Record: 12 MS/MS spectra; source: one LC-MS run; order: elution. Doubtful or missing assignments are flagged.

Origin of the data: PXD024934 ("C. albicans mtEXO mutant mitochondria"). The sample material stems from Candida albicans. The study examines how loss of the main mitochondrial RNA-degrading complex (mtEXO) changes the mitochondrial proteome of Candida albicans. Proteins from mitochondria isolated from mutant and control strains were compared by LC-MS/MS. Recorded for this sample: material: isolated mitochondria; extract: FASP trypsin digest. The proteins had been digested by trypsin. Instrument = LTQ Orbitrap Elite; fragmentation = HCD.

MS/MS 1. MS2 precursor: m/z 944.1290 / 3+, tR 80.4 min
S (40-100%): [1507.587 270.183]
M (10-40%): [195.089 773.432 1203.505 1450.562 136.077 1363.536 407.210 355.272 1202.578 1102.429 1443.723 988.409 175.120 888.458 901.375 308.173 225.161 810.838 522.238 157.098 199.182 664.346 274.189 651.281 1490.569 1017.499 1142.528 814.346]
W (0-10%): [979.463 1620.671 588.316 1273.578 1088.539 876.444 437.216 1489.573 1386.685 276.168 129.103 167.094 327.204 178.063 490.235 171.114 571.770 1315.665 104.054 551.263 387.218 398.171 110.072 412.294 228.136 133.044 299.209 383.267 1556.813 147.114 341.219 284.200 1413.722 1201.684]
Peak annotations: Imm-M (104.054), Imm-H (110.072), Imm-Y (136.077), a2 (167.094), y1 (175.120), b2 (195.089), y2 (274.189), b3 (308.173), y7++ (387.218), b4 (437.216), b9++ (490.235), internal NYMI (522.238), b5 (551.263), b10++ (571.770), y5 (588.316), b6 (664.346), y7 (773.432), y8 (888.458), b9 (979.463), y9 (1017.499), y10 (1088.539), b10 (1142.528), y11 (1202.578), b11 (1273.578), y12 (1315.665), y14 (1443.723), y15 (1556.813)
Best match: GHLENISNNYMIGAINAEN[+0.9840]GKANEVR with an M+1 precursor - probable
Calculated monoisotopic mass: 2828.3512 Da; Residues the ladder does not order: G1-H2, S7-N9, G13-A14, G20-K21, A22-E24

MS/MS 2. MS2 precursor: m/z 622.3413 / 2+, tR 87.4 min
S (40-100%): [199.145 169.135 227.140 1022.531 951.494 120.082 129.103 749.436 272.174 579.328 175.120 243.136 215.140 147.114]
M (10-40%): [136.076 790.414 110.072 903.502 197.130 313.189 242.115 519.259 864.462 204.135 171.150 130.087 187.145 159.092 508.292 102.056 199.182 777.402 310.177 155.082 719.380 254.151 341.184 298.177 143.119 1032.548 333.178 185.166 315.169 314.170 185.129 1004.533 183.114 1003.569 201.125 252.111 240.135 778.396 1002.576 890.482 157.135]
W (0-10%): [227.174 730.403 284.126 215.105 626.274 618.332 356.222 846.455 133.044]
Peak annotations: Imm-E (102.056), y1-H2O (129.103), y1-NH3 (130.087), y1 (147.114), Imm-W (159.092), y2 (204.135), b3 (242.115), internal GPV (254.151), a4 (313.189), y3-H2O (315.169), y3 (333.178), b4 (341.184), y4 (519.259), y5 (618.332), y6 (719.380), y7 (790.414), y8 (903.502), y9 (1002.576), b10-H2O (1022.531)
Best match: SGPVLATVWEGK - confident
Calculated monoisotopic mass: 1242.6608 Da; Peptide ends: one end was not made by the enzyme; Residues the ladder does not order: S1-P3

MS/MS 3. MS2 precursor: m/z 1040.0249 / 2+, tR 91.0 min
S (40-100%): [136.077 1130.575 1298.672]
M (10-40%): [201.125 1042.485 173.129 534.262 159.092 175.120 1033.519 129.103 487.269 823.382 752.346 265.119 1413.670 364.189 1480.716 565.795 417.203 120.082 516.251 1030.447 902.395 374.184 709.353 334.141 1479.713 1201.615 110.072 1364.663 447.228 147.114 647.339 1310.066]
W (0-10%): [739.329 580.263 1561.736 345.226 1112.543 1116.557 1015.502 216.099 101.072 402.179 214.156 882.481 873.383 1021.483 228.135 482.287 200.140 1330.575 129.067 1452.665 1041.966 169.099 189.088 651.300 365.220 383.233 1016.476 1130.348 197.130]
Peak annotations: y1-H2O (129.103), Imm-Y (136.077), y1 (147.114), internal PA (169.099), a2 (173.129), internal TS (189.088), b2 (201.125), internal TN (216.099), internal YT (265.119), b3 (364.189), internal PLAT (383.233), internal TSID (417.203), b4-H2O (447.228), b5-H2O (534.262), y11++ (565.795), b6-H2O (647.339), y6 (651.300), y7 (752.346), y8 (823.382), y10-H2O (1015.502), y10 (1033.519), y11 (1130.575), y12 (1201.615), y13 (1298.672)
Best match: SLYTSIDPAPPLATNDSTSK with an M+1 precursor - confident
Calculated monoisotopic mass: 2077.0215 Da; Residues the ladder does not order: S1-L2, T4-D7, P11-L12, N15-S19

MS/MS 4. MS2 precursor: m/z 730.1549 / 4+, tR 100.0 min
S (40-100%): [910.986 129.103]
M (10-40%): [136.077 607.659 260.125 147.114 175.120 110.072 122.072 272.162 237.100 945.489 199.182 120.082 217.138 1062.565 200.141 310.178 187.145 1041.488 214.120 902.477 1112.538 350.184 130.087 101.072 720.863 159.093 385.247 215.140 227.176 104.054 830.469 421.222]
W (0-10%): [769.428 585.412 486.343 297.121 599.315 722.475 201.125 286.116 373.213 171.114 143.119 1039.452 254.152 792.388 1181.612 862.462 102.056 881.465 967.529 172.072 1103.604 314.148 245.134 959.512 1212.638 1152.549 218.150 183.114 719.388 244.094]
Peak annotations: Imm-Q (101.072), Imm-E (102.056), Imm-H (110.072), y1 (175.120), a2 (187.145), b2 (215.140), internal GEG (244.094), internal ISA-H2O (254.152), internal ISA (272.162), internal NGN (286.116), internal ISAL (385.247), y4 (486.343), y5 (585.412), b6 (599.315), y16+++ (607.659), y6 (722.475), y13++ (769.428), y15++ (862.462), y16-NH3++ (902.477), y16++ (910.986), y17++ (967.529)
Best match: LTNGNVISALIPGEGHNLQEHHVVLVR with an M+1 precursor - probable
Calculated monoisotopic mass: 2915.5730 Da; Residues the ladder does not order: L1-T2, N3-V6, I7-L10, G13-E14, G15-H21, V24-V26

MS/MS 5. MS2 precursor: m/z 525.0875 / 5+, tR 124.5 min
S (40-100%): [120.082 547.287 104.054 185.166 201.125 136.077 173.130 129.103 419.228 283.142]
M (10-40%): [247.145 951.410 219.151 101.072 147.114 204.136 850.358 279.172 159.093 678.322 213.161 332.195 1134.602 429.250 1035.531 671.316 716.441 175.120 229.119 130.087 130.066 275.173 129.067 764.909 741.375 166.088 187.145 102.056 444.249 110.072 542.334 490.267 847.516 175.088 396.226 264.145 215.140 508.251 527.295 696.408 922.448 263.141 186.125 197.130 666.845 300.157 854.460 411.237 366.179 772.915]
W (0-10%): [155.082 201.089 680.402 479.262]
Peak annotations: Imm-Q (101.072), Imm-M (104.054), Imm-H (110.072), y1-H2O (129.103), y1-NH3 (130.087), y1 (147.114), Imm-W (159.093), a2 (185.166), y2-H2O (186.125), y2 (204.136), b2 (213.161), y3 (275.173), internal PGQ (283.142), y4 (332.195), internal LDH (366.179), internal PGQI (396.226), internal KPGQ (411.237), y5 (419.228), internal ILDH (479.262), y6 (490.267), y7 (547.287), y8 (678.322), b14++ (772.915), b9 (1035.531), b10 (1134.602)
Best match: VILDHVDGWVKPGQITALMGASGAGK with an M+1 precursor - probable
Calculated monoisotopic mass: 2619.3843 Da; Residues the ladder does not order: V1-I2, L3-W9, K11-Q14, I15-L18

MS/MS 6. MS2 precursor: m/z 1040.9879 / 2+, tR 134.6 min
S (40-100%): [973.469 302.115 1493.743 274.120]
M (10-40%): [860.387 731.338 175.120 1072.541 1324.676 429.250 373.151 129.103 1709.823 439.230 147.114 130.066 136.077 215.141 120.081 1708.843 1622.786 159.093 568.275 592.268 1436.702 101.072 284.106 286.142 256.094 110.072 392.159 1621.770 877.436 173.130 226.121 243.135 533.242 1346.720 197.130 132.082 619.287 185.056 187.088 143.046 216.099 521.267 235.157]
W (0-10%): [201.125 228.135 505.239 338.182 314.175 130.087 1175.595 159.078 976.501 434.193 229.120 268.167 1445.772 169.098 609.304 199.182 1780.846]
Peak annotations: Imm-Q (101.072), Imm-Y (136.077), internal AS (159.078), Imm-W (159.093), y1 (175.120), internal LE-CO (215.141), internal SQ (216.099), internal LE (243.135), internal GPL (268.167), a2 (274.120), b2-H2O (284.106), b2 (302.115), y2 (338.182), b3 (373.151), y3 (439.230), y4 (568.275), y5 (731.338), y6 (860.387), y7 (973.469), y8 (1072.541), y12 (1436.702), y13 (1493.743), y14 (1621.770), y14 13C (1622.786), y15 (1708.843)
Best match: DWASQGN[-17.0265]GPLVLEYETYR - likely

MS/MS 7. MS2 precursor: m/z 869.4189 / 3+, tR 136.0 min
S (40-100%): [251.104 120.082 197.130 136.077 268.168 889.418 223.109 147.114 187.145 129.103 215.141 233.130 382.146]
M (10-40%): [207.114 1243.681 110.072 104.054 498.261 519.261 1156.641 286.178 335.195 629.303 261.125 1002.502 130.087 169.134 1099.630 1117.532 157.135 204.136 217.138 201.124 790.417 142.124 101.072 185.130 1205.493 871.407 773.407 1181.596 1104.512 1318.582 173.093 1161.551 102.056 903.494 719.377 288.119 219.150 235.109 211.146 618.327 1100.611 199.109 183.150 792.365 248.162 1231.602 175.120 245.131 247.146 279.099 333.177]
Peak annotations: Imm-M (104.054), Imm-H (110.072), Imm-F (120.082), y1-H2O (129.103), y1-NH3 (130.087), Imm-Y (136.077), y1 (147.114), internal AL-CO (157.135), internal TA (173.093), internal LP-CO (183.150), internal AL (185.130), a2 (187.145), b2-H2O (197.130), internal LP (211.146), b2 (215.141), internal YS-CO (223.109), internal PY-CO (233.130), y2 (248.162), internal YS (251.104), internal PY (261.125), b3-H2O (268.168), b3 (286.178), y3 (335.195), internal MYS (382.146), y4 (498.261), y5 (629.303), y6 (792.365), y7-H2O (871.407), y7 (889.418), y8 (1002.502), y9 (1117.532)
Best match: LTALFDSC[+57.0215]HSGSVLDLPYMYSTK with an M+1 precursor - confident
Calculated monoisotopic mass: 2604.2240 Da; Residues the ladder does not order: L1-T2, L4-L14

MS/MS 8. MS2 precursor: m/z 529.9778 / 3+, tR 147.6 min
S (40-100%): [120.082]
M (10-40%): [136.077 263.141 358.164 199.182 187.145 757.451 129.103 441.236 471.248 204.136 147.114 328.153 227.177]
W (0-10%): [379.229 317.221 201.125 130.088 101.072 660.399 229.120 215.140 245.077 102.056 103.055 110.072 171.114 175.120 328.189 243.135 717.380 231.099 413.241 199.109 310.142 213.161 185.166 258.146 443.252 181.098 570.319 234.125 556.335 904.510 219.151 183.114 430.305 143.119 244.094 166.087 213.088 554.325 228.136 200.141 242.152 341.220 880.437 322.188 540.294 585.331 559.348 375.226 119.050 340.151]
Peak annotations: Imm-E (102.056), Imm-F (120.082), y1-H2O (129.103), y1-NH3 (130.088), internal IG-CO (143.119), y1 (147.114), internal IG (171.114), internal PT-H2O (181.098), internal LV-CO (185.166), internal PT (199.109), a2 (199.182), internal DL-CO (201.125), y2 (204.136), internal TE-H2O (213.088), internal LV (213.161), internal LE-CO (215.140), b2 (227.177), internal DL (229.120), internal TE (231.099), internal LE (243.135), internal ED (245.077), internal PTE-H2O (310.142), y3 (317.221), y6-NH3++ (322.188), internal PTE (328.153), internal DLV (328.189), internal LED-H2O (340.151), internal LED (358.164), y7++ (379.229), internal EIIG (413.241), y4 (430.305), internal PTEI (441.236), a4 (443.252), b4 (471.248), internal PTEII (554.325), y5 (559.348), y6 (660.399), y7 (757.451)
Best match: ILEDLVFPTEIIGK with an M+1 precursor - confident
Calculated monoisotopic mass: 1585.8967 Da; Residues the ladder does not order: E3-D4, L5-F7

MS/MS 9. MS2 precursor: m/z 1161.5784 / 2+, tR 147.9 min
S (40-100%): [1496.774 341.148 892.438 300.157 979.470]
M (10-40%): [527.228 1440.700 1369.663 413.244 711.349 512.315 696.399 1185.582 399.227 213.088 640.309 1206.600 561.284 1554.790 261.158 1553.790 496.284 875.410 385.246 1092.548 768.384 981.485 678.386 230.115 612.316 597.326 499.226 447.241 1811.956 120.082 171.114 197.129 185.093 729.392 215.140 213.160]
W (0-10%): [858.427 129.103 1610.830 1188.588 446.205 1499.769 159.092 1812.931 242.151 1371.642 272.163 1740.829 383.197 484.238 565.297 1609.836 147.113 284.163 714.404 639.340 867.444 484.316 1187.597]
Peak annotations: Imm-F (120.082), y1-H2O (129.103), y1 (147.113), Imm-W (159.092), b3 (242.151), y2 (261.158), internal PDQ (341.148), internal AVPD (383.197), internal PSFN (446.205), y3 (447.241), internal PDQW (527.228), y4 (561.284), internal PDQWL (640.309), internal PDQWLA (711.349), y13-H2O++ (768.384), y7-NH3 (875.410), y7 (892.438), y8 (979.470), y9 (1092.548), y10-H2O (1188.588), y10 (1206.600), y11 (1369.663), y12 (1440.700), y13 (1553.790), y13 13C (1554.790)
Best match: AAVPDQWLAYNLSPSFNWNK with an M+1 precursor - confident
Calculated monoisotopic mass: 2320.1277 Da; Residues the ladder does not order: A1-V3, P4-W7, P14-F16

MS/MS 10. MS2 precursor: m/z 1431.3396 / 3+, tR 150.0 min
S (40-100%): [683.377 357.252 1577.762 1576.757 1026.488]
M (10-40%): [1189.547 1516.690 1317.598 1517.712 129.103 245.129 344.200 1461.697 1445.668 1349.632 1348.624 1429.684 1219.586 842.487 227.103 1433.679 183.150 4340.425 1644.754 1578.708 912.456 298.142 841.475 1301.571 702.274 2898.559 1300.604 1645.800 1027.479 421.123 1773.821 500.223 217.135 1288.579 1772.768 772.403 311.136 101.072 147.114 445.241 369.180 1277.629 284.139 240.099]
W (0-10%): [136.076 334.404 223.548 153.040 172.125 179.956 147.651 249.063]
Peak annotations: Imm-Q (101.072), y1-H2O (129.103), Imm-Y (136.076), y1 (147.114), internal PE (227.103), internal PEA (298.142), y3 (357.252), internal PEAA (369.180), internal C[+57.0215]ME (421.123), y6 (683.377), b8 (841.475), y8 (912.456), y9 (1026.488), y10 (1189.547), b11 (1219.586), y11-NH3 (1300.604), y11 (1317.598), b12 (1348.624), y24-NH3++ (1349.632), y12 (1445.668), b13 (1461.697), y13 (1516.690), b14 (1576.757), b14 13C (1577.762), y14 (1644.754)
Best match: KVEGLSNLSC[+57.0215]MEIDPEAAMSDLQQQAQQYNNDPNDPLK with an M+1 precursor - likely or KVEGLSNLSC[+57.0215]MEIDPEAAMSDLQQ[+0.9840]QAQQYNNDPNDPLK - unlikely

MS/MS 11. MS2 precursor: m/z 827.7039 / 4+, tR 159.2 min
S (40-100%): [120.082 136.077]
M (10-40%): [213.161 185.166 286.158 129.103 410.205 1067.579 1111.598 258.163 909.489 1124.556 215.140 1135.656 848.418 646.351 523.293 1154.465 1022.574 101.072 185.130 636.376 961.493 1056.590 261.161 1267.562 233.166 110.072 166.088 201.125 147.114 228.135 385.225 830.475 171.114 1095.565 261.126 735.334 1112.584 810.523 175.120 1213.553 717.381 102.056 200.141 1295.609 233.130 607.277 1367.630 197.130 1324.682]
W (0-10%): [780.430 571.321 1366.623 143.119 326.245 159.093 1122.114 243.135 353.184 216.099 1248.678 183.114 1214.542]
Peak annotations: Imm-H (110.072), Imm-F (120.082), y1-H2O (129.103), Imm-Y (136.077), y1 (147.114), a2 (185.166), b2 (213.161), y5++ (286.158), b3 (326.245), y7++ (385.225), y5 (571.321), y15++ (780.430), y20++ (1067.579), y11 (1111.598), y12 (1248.678)
Best match: VLLAVDNTFLSPYLSNPLTHGADVVVHSVTK with an M+1 precursor - probable
Calculated monoisotopic mass: 3305.7660 Da; Residues the ladder does not order: V1-L2, A4-S11, P12-N16, P17-T19, G21-V24, H27-T30

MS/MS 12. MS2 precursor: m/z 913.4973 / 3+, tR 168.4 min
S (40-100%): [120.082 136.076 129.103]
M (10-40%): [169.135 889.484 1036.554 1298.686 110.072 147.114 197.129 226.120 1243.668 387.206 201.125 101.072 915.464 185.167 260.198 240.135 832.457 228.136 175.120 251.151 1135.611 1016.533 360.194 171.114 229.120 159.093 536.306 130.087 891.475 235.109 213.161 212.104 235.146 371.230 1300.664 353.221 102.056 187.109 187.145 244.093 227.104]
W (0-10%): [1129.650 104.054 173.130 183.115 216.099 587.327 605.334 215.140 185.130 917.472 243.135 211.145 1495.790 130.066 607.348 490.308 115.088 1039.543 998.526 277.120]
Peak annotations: Imm-Q (101.072), a1 (102.056), Imm-F (120.082), y1-H2O (129.103), y1-NH3 (130.087), Imm-Y (136.076), y1 (147.114), internal PV-CO (169.135), internal LS-CO (173.130), internal LS-H2O (183.115), internal VI-CO (185.167), internal SV (187.109), internal TL-CO (187.145), internal PV (197.129), internal LS (201.125), internal PN (212.104), internal VI (213.161), internal TL (215.140), b4-H2O++ (226.120), internal IN (228.136), b2-H2O (240.135), internal EI (243.135), y2 (260.198), internal FE (277.120), internal PVY (360.194), y3-H2O (371.230), y4 (536.306), y5 (607.348), y7 (832.457), y8 (889.484), b8 (917.472), b9-H2O (998.526), b9 (1016.533), y9 (1036.554), y10 (1135.611), b11 (1243.668), y11 (1298.686)
Best match: EKPNFTLSVINPVYVFGPQAFEIK with an M+1 precursor - confident
Calculated monoisotopic mass: 2736.4527 Da; Residues the ladder does not order: E1-S8, I10-N11, P12-V13, P18-Q19, F21-E22